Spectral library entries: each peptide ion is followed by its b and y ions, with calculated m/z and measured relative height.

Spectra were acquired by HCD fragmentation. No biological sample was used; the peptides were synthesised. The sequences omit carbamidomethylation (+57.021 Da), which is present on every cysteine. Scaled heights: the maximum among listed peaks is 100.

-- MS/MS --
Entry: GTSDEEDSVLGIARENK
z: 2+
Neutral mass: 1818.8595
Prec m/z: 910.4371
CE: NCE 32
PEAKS
147.113 | 5 y1
159.076 | 8 b2
261.156 | 13 y2
361.135 | 6 b4
390.198 | 4 y3
490.178 | 10 b5
543.817 | 5 y10^2
546.299 | 14 y4
601.330 | 4 y11^2
617.337 | 48 y5
619.221 | 7 b6
665.852 | 8 y12^2
730.373 | 25 y13^2
734.247 | 12 b7
787.442 | 100 y7
787.886 | 10 y14^2
821.280 | 8 b8
831.402 | 22 y15^2
881.926 | 5 y16^2
900.526 | 92 y8
920.348 | 8 b9
999.595 | 21 y9
1033.432 | 3 b10
1086.627 | 42 y10
1090.453 | 3 b11
1201.654 | 35 y11
1203.538 | 3 b12
1330.696 | 20 y12
1430.676 | 3 b14
1459.739 | 5 y13
1559.718 | 3 b15
1574.766 | 2 y14

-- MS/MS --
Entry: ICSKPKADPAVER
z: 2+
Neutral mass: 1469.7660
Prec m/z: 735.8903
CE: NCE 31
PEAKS
175.119 | 8 y1
274.122 | 23 b2
304.162 | 2 y2
361.154 | 11 b3
489.249 | 5 b4
491.769 | 8 y9^2
555.817 | 9 y10^2
571.320 | 100 y5
599.333 | 12 y11^2
679.348 | 19 y12^2
686.347 | 5 y6
757.384 | 7 y7
785.434 | 2 b7
885.479 | 5 y8
900.461 | 40 b8
982.532 | 92 y9
1110.627 | 2 y10
1197.659 | 11 y11
1296.662 | 2 b12

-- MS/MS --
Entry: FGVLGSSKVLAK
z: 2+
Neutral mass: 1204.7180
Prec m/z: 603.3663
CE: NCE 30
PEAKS
147.113 | 6 y1
205.097 | 33 b2
304.166 | 54 b3
395.245 | 2 y8^2
417.250 | 5 b4
451.787 | 17 y9^2
474.271 | 1 b5
501.321 | 11 y10^2
529.832 | 13 y11^2
558.397 | 2 y5
645.429 | 6 y6
732.461 | 17 y7
789.483 | 100 y8
902.567 | 69 y9
1001.635 | 6 y10
1058.657 | 9 y11

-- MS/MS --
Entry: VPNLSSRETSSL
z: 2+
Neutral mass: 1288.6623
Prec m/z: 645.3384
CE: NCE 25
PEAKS
132.102 | 1 y1
197.128 | 7 b2
219.134 | 6 y2
306.166 | 2 y3
311.171 | 4 b3
424.255 | 6 b4
492.759 | 2 b9^2
511.287 | 2 b5
536.275 | 5 b10^2
547.278 | 2 y10^2
579.791 | 10 b11^2
595.804 | 100 y11^2
692.357 | 1 y6
779.389 | 6 y7
866.421 | 23 y8
883.463 | 1 b8
979.505 | 9 y9
984.511 | 4 b9
1071.543 | 5 b10
1093.548 | 19 y10
1158.575 | 1 b11
1190.601 | 5 y11